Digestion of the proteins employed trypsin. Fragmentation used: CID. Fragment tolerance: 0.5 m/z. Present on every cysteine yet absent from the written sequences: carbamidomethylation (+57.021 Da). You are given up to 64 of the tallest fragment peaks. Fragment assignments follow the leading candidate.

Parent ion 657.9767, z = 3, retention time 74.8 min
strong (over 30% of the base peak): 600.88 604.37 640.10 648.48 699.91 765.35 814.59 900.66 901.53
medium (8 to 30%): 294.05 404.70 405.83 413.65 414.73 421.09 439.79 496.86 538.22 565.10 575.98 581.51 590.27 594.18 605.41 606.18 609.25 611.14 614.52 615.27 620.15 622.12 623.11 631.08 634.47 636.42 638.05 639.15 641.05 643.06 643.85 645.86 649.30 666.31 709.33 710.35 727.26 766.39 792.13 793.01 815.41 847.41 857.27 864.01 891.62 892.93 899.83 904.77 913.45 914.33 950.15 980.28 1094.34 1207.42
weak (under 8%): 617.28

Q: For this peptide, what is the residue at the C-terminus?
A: Lysine, symbol K.

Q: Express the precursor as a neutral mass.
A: Evaluating 3 × (m/z − 1.00728) gives 1970.908 Da.

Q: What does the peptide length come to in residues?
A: Its length is 17 residues.

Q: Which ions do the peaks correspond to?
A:
538.22	y4
666.31	y5 +Q
765.35	y6 +V
439.79	y7 2+ +I
496.86	y8 2+ +N
847.41	y15 2+
594.18	b5
980.28	b9
1094.34	b10 +N
1207.42	b11 +I
604.37	b11 2+
864.01	b15 2+
913.45	b16 2+ +V
766.39	y6 isotope

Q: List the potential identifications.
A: {"DYGEESEGLNIVQEYVK": 0.99}

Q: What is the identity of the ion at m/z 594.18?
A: m/z 594.18 corresponds to b5, i.e. the first 5 residues (DYGEE), charge 1+.

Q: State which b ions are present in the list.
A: b5, b9, b10, b11, b15 and b16.

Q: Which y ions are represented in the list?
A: y4, y5, y6, y7, y8 and y15.